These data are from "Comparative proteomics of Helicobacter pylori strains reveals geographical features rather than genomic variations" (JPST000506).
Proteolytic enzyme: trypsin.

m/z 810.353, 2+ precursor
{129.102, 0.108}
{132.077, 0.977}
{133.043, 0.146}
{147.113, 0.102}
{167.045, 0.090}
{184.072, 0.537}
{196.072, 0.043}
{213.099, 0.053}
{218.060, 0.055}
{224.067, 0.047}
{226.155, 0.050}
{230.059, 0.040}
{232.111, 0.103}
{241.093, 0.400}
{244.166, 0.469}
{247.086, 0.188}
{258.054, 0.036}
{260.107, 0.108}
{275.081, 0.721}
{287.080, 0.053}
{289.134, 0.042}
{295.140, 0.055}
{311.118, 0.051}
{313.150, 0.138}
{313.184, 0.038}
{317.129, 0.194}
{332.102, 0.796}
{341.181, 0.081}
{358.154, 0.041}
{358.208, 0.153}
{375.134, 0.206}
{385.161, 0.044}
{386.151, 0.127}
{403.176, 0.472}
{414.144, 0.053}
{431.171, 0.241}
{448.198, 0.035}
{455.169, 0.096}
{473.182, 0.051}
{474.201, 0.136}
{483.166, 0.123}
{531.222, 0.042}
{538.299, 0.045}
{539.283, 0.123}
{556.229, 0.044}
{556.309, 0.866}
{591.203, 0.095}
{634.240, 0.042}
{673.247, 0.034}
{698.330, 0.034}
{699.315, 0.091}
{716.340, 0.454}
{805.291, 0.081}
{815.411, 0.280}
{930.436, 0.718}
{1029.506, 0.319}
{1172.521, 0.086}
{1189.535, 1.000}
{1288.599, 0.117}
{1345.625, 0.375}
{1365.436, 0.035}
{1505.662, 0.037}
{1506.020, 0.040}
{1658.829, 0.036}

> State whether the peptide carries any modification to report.
Yes, modified as follows: carbamidomethylation on the N-terminus, carbamidomethylation on C2, carbamidomethylation on C5 and carbamidomethylation on C9.

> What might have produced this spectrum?
(+57.02)-GC(+57.02)GVC(+57.02)VDVC(+57.02)PTNPK, probability 85%

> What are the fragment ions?
147.11 y1; 244.17 y2; 358.21 y3; 556.31 y5; 716.34 y6; 815.41 y7; 930.44 y8; 1029.51 y9; 1189.54 y10; 1288.60 y11; 1345.63 y12; 1505.66 y13; 275.08 b2; 332.10 b3; 431.17 b4; 591.20 b5; 805.29 b7; 129.10 y1-H2O; 226.16 y2-H2O; 341.18 y3-NH3; 538.30 y5-H2O; 539.28 y5-NH3; 698.33 y6-H2O; 699.32 y6-NH3; 247.09 a2; 403.18 a4; 218.06 internal C(+57.02)G; 232.11 internal VC(+57.02)-CO; 260.11 internal VC(+57.02); 295.14 internal PTN-H2O; 313.15 internal PTN; 317.13 internal C(+57.02)GV; 375.13 internal C(+57.02)VD; 473.18 internal C(+57.02)PTN; 474.20 internal VC(+57.02)VD; 133.04 imm(C(cam))

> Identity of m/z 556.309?
m/z 556.309 is due to y5, that is, the last 5 residues (PTNPK), charge 1+.

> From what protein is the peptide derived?
4Fe-4S binding protein (porD, G5EAS0, Helicobacter pylori), residues 90 to 103; number of other genes with the same peptide: 4.

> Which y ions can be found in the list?
y1, y2, y3, y5, y6, y7, y8, y9, y10, y11, y12 and y13.